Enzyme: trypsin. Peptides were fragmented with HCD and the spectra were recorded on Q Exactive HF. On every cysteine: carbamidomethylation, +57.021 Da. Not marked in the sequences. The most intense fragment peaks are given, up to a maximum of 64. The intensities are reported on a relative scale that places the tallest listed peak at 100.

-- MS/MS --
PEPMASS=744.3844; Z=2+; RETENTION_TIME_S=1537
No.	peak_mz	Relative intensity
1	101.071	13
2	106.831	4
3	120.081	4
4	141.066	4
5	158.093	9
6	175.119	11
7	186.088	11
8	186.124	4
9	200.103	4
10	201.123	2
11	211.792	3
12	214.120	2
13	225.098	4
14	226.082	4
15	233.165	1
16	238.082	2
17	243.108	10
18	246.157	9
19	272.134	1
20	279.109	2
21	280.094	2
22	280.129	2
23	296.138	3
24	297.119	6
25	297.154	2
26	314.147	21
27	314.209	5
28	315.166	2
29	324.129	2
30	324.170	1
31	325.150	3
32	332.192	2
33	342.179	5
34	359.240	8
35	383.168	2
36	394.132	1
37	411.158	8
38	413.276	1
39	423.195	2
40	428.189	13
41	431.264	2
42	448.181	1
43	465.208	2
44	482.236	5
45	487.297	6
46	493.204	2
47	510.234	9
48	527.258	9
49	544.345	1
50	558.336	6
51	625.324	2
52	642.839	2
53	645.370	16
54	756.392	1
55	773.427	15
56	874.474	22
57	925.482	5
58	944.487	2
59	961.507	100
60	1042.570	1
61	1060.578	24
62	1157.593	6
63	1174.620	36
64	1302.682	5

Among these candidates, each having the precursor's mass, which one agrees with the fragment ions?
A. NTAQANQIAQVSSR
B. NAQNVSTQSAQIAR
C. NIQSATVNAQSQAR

Answer: B
Counting the matched b and y ions gives 1 for A, 16 for B and 2 for C.

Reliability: 0.99
Matched peaks: {"y1": 175.119, "y2": 246.157, "y3": 359.240, "y4": 487.297, "y5": 558.336, "y6": 645.370, "y7": 773.427, "y8": 874.474, "y9": 961.507, "y10": 1060.578, "y11": 1174.620, "y12": 1302.682, "b2": 186.088, "b3": 314.147, "b4": 428.189, "b5": 527.258, "y9-NH3": 944.487, "y10-H2O": 1042.570, "y11-NH3": 1157.593, "y12-H2O^2": 642.839, "b3-H2O": 296.138, "b3-NH3": 297.119, "b4-NH3": 411.158, "b5-NH3": 510.234, "a2": 158.093, "internal NV-CO": 186.124, "internal AQ": 200.103, "internal NV": 214.120, "internal QN": 243.108, "internal QNV": 342.179, "imm(Q)": 101.071}